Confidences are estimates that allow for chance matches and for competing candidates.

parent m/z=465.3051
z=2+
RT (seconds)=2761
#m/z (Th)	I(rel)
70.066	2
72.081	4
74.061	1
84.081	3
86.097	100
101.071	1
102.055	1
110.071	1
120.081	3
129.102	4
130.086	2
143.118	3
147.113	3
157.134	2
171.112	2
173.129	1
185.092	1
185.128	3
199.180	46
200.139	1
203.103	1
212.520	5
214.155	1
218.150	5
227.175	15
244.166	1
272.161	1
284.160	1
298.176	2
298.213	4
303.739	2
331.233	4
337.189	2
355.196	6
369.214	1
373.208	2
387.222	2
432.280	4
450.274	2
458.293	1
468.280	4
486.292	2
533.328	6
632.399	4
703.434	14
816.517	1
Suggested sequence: LLAVTTLAK
Confidence: firm
Calculated monoisotopic mass: 928.5957 Da | Precursor mass error: -0.1 ppm | Protein match: 16S rRNA (cytosine(967)-C(5))-methyltransferase (FTRO_0012820, A0A3F3GX29) | Position in protein: 13-21 | Organism: Fructobacillus tropaeoli | Observed mass: 928.596 Da | Stretches of unproven order: none
Annotated peaks: 72.081 -> immonium V; 74.061 -> immonium T; 84.081 -> immonium K-NH3; 86.097 -> immonium L/I; 129.102 -> y1-H2O; 130.086 -> y1-NH3; 143.118 -> internal AV-CO; 147.113 -> y1; 157.134 -> internal LA-CO; 171.112 -> internal AV; 185.092 -> internal TT-H2O; 185.128 -> internal LA; 199.180 -> a2; 200.139 -> y2-H2O; 203.103 -> internal TT; 218.150 -> y2; 227.175 -> b2; 272.161 -> internal AVT; 298.213 -> b3; 331.233 -> y3; 373.208 -> internal AVTT; 387.222 -> internal TTLA; 432.280 -> y4; 533.328 -> y5; 632.399 -> y6; 703.434 -> y7; 816.517 -> y8

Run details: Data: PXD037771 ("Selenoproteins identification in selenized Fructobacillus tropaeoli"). The biological source of the sample is Fructobacillus tropaeoli. Experimental condition: strain: CRL 2034; material: cell-free extract; medium: MRSf; time: 24 h growth; extract: size-exclusion chromatography selenium peak fraction, trypsin digest. Protein digestion was performed with trypsin. Fragmentation: HCD; instrument: Q Exactive HF.